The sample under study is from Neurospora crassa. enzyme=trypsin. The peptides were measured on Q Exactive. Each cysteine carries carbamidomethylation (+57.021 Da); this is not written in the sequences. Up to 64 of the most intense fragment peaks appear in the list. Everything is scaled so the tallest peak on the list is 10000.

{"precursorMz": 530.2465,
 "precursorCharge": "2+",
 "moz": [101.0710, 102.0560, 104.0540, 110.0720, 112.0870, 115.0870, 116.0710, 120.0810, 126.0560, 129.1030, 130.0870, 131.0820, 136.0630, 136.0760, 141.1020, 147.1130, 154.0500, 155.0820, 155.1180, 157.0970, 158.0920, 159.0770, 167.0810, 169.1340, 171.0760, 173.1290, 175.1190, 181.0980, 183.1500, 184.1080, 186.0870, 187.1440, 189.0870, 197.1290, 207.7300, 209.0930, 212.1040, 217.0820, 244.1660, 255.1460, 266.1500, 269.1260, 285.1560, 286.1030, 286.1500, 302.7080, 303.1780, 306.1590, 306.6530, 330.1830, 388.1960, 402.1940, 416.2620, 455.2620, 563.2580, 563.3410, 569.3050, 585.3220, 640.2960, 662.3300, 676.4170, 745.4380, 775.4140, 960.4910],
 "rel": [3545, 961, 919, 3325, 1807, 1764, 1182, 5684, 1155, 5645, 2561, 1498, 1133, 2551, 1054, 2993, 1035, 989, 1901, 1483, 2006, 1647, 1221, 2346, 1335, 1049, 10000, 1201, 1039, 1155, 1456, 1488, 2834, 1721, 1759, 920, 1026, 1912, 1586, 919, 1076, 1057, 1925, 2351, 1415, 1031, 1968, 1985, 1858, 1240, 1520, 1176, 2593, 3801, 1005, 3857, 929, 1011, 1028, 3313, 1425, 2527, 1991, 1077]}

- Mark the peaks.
  101.0710,immonium Q
102.0560,immonium E
112.0870,immonium R-NH3
120.0810,immonium F
158.0920,y(1)-NH3
175.1190,y(1)
189.0870,a(2)
217.0820,b(2)
286.1030,b(3)-H3PO4
286.1500,y(2)-NH3
303.1780,y(2)
416.2620,y(3)
676.4170,y(5)
745.4380,y(6)-H3PO4

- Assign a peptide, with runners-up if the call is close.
  1. SES(+79.97)LFLQR	99%